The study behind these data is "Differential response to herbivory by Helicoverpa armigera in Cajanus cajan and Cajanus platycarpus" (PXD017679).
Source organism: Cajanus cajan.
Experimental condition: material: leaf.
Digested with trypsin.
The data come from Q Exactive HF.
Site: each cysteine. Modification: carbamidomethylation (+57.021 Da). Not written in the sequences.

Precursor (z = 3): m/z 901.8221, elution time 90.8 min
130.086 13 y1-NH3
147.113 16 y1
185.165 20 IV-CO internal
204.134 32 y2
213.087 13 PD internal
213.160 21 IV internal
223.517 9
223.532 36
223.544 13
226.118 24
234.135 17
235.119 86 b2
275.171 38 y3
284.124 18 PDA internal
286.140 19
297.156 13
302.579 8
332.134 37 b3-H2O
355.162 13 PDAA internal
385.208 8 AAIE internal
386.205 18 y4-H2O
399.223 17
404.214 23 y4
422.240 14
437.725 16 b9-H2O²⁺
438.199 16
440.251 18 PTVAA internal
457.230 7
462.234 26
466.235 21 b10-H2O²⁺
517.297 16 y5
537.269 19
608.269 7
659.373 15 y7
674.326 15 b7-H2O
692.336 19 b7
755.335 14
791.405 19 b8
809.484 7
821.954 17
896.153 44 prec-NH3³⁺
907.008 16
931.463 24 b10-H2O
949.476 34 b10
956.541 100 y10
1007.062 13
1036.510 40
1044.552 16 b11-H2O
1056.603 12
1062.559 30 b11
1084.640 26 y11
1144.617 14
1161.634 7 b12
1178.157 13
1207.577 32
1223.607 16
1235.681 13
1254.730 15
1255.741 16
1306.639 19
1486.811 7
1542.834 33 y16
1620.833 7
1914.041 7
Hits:
#1 HPDAATVVTGIVGCAGLKPTVAAIEAGK	confident
Error: +0.7 ppm | Share of listed intensity explained: 61% | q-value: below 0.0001 | Taxon: Cajanus cajan | Order not fixed by the main ion series: H1-P2, D3-V7, T9-G10, G13-L17, P19-V21